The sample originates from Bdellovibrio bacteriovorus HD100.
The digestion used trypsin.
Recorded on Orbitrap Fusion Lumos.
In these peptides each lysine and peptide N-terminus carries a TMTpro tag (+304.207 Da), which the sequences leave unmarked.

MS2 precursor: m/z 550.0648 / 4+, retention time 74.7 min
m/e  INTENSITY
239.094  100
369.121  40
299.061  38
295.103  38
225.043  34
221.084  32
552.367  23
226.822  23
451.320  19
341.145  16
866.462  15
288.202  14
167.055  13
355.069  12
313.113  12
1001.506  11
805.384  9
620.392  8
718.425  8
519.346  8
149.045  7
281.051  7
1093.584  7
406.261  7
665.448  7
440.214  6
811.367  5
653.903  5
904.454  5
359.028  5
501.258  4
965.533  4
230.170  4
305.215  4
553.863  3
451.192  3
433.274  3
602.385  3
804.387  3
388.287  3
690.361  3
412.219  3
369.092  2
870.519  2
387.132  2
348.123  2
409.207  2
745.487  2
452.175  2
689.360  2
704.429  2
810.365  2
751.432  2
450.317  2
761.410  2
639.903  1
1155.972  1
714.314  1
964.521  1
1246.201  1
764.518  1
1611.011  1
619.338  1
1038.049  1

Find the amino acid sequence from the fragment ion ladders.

The 4+ precursor ion, m/z 550.0648, has neutral mass 2196.230 Da.

Take water plus a proton (19.018) as the start and read the y series from the C-terminus:
y1 451.320: +432.302 = K(+304.21)
y2 552.367: +101.047 = T
y3 665.448: +113.081 = L/I
y4 764.518: +99.070 = V
The whole peptide (MH+) lies 1432.72 above the last y ion, matching an open gap

The b-ion series, read from the N-terminus, with a start of 1.007 (one proton):
b1 406.261: +405.254 = T with the terminal +304.21
b2 519.346: +113.085 = L/I
b3 620.392: +101.046 = T
b4 751.432: +131.040 = M
b5 866.462: +115.030 = D
b6 965.533: +99.071 = V
b7 1093.584: +128.051 = Q

b 1093.584 plus y 764.518 differs from the neutral mass plus two protons by 340.14 = an open gap

From these steps alone: TLTMDVQ[340.14 Da]VLTK. Mass does not tell L from I, so L stands for either.

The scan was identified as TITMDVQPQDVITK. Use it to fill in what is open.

340.14: PQD, 340.138 by calculation
Its calculated mass is 2196.232 Da, and the precursor gives 2196.230.

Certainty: very strong
Peaks accounted for: tag ion 305.215, b1 406.261, y1 451.320, b2 519.346, y2 552.367, b3-H2O 602.385, b3 620.392, y3 665.448, b4 751.432, y4 764.518, b5 866.462, b6 965.533, b7 1093.584